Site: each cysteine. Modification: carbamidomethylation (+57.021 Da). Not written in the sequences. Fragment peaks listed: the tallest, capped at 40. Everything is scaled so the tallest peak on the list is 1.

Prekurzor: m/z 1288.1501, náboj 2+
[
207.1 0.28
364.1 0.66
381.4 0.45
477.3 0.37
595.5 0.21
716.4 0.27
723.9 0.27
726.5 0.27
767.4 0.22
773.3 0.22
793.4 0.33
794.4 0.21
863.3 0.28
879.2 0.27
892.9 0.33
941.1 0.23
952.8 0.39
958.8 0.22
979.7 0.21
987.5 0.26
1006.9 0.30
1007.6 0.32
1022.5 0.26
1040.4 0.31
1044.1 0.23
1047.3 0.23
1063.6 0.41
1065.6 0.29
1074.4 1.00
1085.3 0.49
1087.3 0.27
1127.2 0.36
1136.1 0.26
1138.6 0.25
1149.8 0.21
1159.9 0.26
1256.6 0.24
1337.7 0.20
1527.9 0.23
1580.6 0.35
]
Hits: {"AYEIICQTMQENSTLVVTLPHK": 0.90}
Calculated mass: 2574.2822 Da | Share of listed intensity explained: 26% | Bonds covered: 8 of 21 | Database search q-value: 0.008 | Source protein: Urocanate hydratase (UROC1, Q96N76) | Position in protein: 642-663 | Precursor neutral mass: 2574.286 Da
Peaks accounted for: y3 381.4 | y5 595.5 | y7 793.4 | y9 1007.6 | y12 1337.7 | b3 364.1 | b4 477.3 | b8 979.7 | a2 207.1 | y7 isotope 794.4

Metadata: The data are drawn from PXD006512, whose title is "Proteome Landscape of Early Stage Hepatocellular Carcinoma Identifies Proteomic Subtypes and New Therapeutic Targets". The sample was prepared from Homo sapiens. Enzyme: trypsin. MS2 spectra: HCD, acquired on Orbitrap Fusion. Expect fragment mass errors of up to 0.5 m/z.